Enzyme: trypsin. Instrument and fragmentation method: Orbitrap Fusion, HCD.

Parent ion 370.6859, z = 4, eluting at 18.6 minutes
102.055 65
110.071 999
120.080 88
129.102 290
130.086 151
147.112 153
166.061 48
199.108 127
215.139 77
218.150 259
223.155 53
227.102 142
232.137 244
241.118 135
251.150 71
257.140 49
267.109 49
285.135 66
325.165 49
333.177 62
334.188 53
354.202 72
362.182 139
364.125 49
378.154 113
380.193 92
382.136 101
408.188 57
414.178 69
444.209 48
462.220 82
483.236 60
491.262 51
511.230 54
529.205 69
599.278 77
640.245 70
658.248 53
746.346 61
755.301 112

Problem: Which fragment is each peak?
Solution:
* 147.112 = y1+ +K
* 218.150 = y2+ +A
* 333.177 = y3+ +D
* 462.220 = y4+ +E
* 599.278 = y5+ +H
* 746.346 = y6+ +F
* 129.102 = y1-H2O+
* 130.086 = y1-NH3+
* 444.209 = y4-H2O+
* 241.118 = b2-NH3+
* 354.202 = b3-NH3+
* 491.262 = b4-NH3+
* 199.108 = int PE-CO
* 223.155 = int LH-CO
* 227.102 = int PE
* 251.150 = int LH
* 257.140 = int FH-CO
* 267.109 = int HE
* 285.135 = int FH
* 362.182 = int ELH-H2O
* 364.125 = int HED-H2O
* 380.193 = int ELH
* 382.136 = int HED
* 414.178 = int EFH
* 511.230 = int HPEF
* 529.205 = int FHED
* 755.301 = int PEFHED
* 102.055 = immonium E
* 110.071 = immonium H
* 120.080 = immonium F

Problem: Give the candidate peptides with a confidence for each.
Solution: KELHPEFHEDAK
P(correct): 0.99
Competing matches: none

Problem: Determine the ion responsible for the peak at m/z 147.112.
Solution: m/z 147.112 = y1+; the last residue (K), charge 1+.